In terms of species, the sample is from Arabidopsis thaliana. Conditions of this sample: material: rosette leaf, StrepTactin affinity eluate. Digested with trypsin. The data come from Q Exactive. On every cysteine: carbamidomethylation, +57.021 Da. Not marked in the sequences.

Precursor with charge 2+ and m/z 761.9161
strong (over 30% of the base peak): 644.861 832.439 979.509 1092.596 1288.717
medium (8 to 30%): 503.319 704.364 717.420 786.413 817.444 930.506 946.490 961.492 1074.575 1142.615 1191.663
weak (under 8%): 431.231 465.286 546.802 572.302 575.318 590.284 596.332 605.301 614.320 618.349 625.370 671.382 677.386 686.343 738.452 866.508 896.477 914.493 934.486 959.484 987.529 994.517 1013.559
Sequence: SFPVLFDVDKVEK
Match confidence: 99%
Monoisotopic mass: 1521.8079 Da | Precursor mass error: +6.4 ppm | Matched intensity: 73% | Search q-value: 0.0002 | Observed mass: 1521.818 Da
Labelled peaks:
431.231	b4
503.319	y4
546.802	y9²⁺
596.332	y10²⁺
618.349	y5
644.861	y11²⁺
671.382	int PVLFDV
717.420	y6
832.439	y7
961.492	y8-H2O
979.509	y8
1074.575	y9-H2O
1092.596	y9
1191.663	y10
1288.717	y11